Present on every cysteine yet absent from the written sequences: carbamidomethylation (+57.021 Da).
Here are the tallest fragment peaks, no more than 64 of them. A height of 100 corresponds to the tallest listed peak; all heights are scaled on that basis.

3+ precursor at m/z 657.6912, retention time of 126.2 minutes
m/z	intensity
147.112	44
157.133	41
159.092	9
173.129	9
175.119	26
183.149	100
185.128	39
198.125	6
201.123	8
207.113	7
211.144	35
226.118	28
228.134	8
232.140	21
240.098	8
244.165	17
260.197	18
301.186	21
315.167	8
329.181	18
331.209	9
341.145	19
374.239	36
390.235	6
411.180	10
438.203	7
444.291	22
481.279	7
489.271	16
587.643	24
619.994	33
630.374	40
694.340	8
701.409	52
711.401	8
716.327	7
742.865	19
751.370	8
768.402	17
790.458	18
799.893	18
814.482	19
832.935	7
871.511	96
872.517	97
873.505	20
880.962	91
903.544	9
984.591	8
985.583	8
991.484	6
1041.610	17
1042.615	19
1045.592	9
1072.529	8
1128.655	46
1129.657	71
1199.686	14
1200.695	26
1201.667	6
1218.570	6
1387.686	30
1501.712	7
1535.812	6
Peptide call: LPPQDFLDRLSSLDNLK
Match confidence: 90%
Modified residues: none
Formula: C88H143N23O28
Monoisotopic mass: 1970.0473 Da
Explained intensity: 31%
Backbone bonds with an ion: 8 of 16
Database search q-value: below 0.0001
From protein: Cytoskeleton-associated protein 4 (CKAP4, Q07065)
Protein positions: 524-540
Neutral mass: 1970.052 Da
Fragment assignments: [(147.112, "y1"), (183.149, "a2"), (211.144, "b2"), (260.197, "y2"), (341.145, "int PQD"), (374.239, "y3"), (489.271, "y4"), (587.643, "y15^3"), (619.994, "y16^3"), (716.327, "int PQDFLD"), (768.402, "y13^2"), (880.962, "y15^2"), (1045.592, "y9"), (1535.812, "y13")]

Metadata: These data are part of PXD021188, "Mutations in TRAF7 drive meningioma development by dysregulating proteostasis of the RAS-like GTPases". The analysed material came from Homo sapiens. The proteins had been digested by trypsin. Run on Q Exactive HF.